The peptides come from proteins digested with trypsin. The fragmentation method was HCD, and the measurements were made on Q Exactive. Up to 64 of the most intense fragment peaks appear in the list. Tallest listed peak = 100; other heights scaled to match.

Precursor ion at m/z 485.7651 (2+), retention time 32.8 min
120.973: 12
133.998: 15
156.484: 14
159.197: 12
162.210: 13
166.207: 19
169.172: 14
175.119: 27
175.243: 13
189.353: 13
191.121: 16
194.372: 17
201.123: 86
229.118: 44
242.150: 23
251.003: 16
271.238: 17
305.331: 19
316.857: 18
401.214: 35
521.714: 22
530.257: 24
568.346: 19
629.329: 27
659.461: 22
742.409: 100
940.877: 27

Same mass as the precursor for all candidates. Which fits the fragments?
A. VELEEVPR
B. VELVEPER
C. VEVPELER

Best fit: B
Totals of matched b and y ions: 4 for A, 6 for B and 3 for C.

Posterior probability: 99%
Identified fragments: 175.119 (y1) | 201.123 (a2) | 229.118 (b2) | 401.214 (y3) | 530.257 (y4) | 629.329 (y5) | 742.409 (y6)